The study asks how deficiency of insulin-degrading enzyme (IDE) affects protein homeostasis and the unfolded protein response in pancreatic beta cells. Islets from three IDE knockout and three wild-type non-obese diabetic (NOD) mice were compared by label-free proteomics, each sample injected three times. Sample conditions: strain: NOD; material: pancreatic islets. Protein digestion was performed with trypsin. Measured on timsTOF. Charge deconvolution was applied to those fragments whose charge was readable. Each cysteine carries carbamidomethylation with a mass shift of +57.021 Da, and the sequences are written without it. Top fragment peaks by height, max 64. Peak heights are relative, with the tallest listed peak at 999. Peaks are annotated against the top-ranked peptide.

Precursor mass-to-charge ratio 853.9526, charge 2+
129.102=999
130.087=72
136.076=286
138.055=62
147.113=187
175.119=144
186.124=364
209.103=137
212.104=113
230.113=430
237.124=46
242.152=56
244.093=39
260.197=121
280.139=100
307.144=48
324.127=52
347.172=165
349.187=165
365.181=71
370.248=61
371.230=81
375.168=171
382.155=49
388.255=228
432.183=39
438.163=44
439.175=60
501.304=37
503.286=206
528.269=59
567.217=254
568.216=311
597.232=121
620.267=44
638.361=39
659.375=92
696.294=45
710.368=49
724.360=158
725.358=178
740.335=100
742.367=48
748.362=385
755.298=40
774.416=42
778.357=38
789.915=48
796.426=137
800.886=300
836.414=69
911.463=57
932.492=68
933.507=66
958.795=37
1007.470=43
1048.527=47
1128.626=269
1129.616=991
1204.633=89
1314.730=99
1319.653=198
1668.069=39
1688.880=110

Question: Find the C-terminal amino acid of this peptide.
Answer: Lysine (K)

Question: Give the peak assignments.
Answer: 147.113 -> y1; 260.197 -> y2; 388.255 -> y3; 503.286 -> y4; 659.375 -> y6; 796.426 -> y7; 933.507 -> y8; 1129.616 -> y10; 1314.730 -> y12; 789.915 -> y14^2; 230.113 -> b3; 774.416 -> b8; 911.463 -> b9; 1048.527 -> b10; 1204.633 -> b12; 1319.653 -> b13; 724.360 -> b14^2; 129.102 -> y1-18; 130.087 -> y1-17; 370.248 -> y3-18; 371.230 -> y3-17; 212.104 -> b3-18; 375.168 -> b4-18; 432.183 -> b5-18; 186.124 -> int. GK; 242.152 -> int. QL; 244.093 -> int. N(deam)Q; 349.187 -> int. YGK; 528.269 -> int. PVHHG; 136.076 -> Y immonium

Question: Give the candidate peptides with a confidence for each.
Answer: GATYGKPVHHGVN(deam)QLK
How sure: near certain
Not ruled out: none close

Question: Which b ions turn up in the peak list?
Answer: b3, b8, b9, b10, b12, b13 and b14.